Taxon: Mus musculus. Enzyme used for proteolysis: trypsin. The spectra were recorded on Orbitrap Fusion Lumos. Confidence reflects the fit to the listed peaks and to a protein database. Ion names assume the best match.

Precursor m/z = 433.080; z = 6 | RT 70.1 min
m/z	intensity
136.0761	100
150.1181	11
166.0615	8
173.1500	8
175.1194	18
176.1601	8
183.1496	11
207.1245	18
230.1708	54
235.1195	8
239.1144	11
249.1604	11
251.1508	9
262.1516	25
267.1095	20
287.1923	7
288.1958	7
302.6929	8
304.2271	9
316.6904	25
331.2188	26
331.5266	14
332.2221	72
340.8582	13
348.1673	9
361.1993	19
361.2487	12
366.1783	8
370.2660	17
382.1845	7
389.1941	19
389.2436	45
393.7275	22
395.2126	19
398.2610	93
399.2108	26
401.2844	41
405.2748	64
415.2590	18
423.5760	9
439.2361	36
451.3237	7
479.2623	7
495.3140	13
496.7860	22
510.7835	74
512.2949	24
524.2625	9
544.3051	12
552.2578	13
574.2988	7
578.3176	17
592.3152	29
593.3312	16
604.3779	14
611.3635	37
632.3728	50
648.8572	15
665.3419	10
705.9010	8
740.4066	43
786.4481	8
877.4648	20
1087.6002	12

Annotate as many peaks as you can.
175.1194	y1
262.1516	y2
399.2108	y3
512.2949	y4
611.3635	y5
740.4066	y6
877.4648	y7
439.2361	y7^2
1087.6002	y9
544.3051	y9^2
398.2610	b2
495.3140	b3
632.3728	b4
316.6904	b4^2
786.4481	b6
393.7275	b6^2
510.7835	b8^2
340.8582	b8^3
592.3152	b9^2
395.2126	b9^3
648.8572	b10^2
382.1845	y3-NH3
370.2660	a2
604.3779	a4
207.1245	internal PH-CO
235.1195	internal PH
239.1144	internal HE-CO
251.1508	internal IH
267.1095	internal HE
348.1673	internal HEV-H2O
366.1783	internal HEV
389.1941	internal PHPG
479.2623	internal IHEV
552.2578	internal PGPHY
574.2988	internal PPIHE
665.3419	internal PGPHYL
136.0761	Y immonium
230.1708	tag ion

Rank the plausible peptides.
[TMT6plex]-PAPHPGPHYLLPPIHEVIHSR
Certainty: secure
Also possible: n/a

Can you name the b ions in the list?
b2, b3, b4, b6, b8, b9 and b10.